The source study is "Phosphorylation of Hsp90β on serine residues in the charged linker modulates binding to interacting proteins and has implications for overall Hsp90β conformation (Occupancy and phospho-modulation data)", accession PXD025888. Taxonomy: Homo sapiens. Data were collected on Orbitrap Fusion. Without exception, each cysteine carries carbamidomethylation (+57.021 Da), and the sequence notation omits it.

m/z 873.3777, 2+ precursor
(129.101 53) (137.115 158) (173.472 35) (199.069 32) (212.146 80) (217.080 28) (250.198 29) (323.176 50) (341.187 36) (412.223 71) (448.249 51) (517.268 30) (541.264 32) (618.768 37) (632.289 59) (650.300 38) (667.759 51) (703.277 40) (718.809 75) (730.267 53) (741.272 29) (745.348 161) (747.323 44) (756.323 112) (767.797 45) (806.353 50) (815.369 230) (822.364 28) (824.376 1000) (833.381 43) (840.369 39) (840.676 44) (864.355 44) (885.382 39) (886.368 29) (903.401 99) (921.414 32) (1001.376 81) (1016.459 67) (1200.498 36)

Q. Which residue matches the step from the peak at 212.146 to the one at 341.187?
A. The distance between the peaks is 129.041, which fits the residue mass of glutamate (E), 129.043.

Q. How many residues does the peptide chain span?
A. The peptide has 15 residues.

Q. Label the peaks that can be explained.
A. y1-H2O 137.115, y2 212.146, y3-H2O 323.176, y3 341.187, y4 412.223, b3 448.249, b4-H3PO4 517.268, y5 541.264, b11-H3PO4++ 618.768, b5-H3PO4 632.289, b11++ 667.759, b12++ 703.277, b13-H3PO4++ 718.809, b5 730.267, y7 745.348, b14-H3PO4++ 747.323, b13++ 767.797, precursor-H3PO4++ 824.376, precursor-H2O++ 864.355, b8-H3PO4 903.401, b8 1001.376, y10 1016.459

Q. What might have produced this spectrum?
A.
1) R[Label:13C(6)15N(4)]R[Label:13C(6)15N(4)]DS[Phospho]DGVDGFEAEGK[Label:13C(6)15N(2)] [99%]

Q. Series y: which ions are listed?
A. y2, y3, y4, y5, y7 and y10.

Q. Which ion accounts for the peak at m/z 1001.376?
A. The peak at m/z 1001.376 belongs to b8, i.e. the first 8 residues (RRDSDGVD), charge 1+.